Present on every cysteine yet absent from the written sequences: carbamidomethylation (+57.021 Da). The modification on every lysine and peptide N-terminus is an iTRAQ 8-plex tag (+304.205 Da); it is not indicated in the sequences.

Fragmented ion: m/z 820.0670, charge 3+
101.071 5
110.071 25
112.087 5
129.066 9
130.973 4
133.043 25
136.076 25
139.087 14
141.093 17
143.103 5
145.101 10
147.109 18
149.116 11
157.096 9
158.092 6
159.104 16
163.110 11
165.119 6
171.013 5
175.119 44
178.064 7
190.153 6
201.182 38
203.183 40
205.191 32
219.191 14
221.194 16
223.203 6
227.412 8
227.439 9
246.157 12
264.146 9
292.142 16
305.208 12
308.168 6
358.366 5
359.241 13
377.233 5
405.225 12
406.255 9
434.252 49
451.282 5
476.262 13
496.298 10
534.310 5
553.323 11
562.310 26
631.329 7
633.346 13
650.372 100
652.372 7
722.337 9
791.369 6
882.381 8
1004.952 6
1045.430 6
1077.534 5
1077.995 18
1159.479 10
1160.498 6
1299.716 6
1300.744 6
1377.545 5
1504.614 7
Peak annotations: y1 = 175.119; y2 = 246.157; y3 = 359.241; y4 = 496.298; y5 = 553.323; y6 = 650.372; y9 = 1299.716; b1 = 434.252; b2 = 562.310; b3 = 722.337; b4 = 882.381; b5 = 1045.430; b6 = 1159.479; y1-NH3 = 158.092; y6-NH3 = 633.346; a1 = 406.255; a2 = 534.310; internal PGH = 292.142; internal GHL = 308.168; internal PGHL = 405.225; internal PGHLA = 476.262; Q immonium = 101.071; H immonium = 110.071; R-NH3 immonium = 112.087; C(cam) immonium = 133.043; Y immonium = 136.076
Ranking:
1. EQCCYNCGKPGHLAR	99%
Modified residues: only the fixed ones
Theoretical neutral mass: 2457.1925 Da
Mass error: -5.4 ppm
Share of listed intensity explained: 53%
Bond coverage: 12 of 14
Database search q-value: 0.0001
Taxon: Capra hircus
Residues the ladder does not order: C7-K9

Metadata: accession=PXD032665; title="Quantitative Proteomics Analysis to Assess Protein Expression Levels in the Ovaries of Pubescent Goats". The specimen is from Capra hircus. For digestion, trypsin was used. Analysis was carried out on Q Exactive HF.